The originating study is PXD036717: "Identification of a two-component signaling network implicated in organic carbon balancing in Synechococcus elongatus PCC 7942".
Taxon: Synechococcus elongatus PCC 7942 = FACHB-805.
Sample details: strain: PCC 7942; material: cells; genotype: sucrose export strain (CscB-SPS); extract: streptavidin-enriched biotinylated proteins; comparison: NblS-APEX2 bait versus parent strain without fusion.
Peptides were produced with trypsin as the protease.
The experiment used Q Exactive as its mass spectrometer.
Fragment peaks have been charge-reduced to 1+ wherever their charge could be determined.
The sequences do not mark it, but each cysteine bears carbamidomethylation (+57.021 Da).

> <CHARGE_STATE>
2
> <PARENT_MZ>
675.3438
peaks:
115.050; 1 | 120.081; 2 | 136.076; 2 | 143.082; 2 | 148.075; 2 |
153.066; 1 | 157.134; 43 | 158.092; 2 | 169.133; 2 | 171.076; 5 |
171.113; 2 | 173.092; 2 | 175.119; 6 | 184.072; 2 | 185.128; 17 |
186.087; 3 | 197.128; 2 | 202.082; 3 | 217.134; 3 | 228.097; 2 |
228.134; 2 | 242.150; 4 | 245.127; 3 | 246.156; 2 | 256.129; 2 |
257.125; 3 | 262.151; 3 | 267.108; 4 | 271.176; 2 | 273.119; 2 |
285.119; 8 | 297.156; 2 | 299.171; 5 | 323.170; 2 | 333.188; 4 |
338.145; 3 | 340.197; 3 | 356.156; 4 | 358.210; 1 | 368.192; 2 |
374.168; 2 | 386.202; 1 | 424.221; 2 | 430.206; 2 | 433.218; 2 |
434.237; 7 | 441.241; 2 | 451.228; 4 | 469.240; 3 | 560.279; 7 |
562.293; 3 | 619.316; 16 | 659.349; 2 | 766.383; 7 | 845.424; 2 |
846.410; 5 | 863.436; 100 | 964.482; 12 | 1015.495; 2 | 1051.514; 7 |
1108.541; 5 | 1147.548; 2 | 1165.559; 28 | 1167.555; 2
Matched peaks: 175.119 = y1 +R; 262.151 = y2 +S; 333.188 = y3 +A; 434.237 = y4 +T; 562.293 = y5 +Q; 619.316 = y6 +G; 766.383 = y7 +F; 863.436 = y8 +P; 964.482 = y9 +T; 1051.514 = y10 +S; 1108.541 = y11 +G; 1165.559 = y12 +G; 185.128 = b2 +AL; 242.150 = b3 +G; 299.171 = b4 +G; 386.202 = b5 +S; 158.092 = y1-17; 245.127 = y2-17; 845.424 = y8-18; 846.410 = y8-17; 1147.548 = y12-18; 368.192 = b5-18; 469.240 = b6-18; 157.134 = a2; 271.176 = a4; 358.210 = a5; 115.050 = internal GG; 171.113 = internal LG; 173.092 = internal TA; 184.072 = internal GGS-18; 186.087 = internal GQ; 202.082 = internal GGS; 228.134 = internal LGG; 430.206 = internal PFGQ; 120.081 = imm F
Peptide: ALGGSTPFGQTASR
Estimated confidence: near certain
Elemental formula: C57H92N18O20; Error: -0.4 ppm; Explained intensity: 80%; Cleavages seen: 12 of 13; Neutral mass: 1348.673 Da; Order not shown by the fragments: A1-L2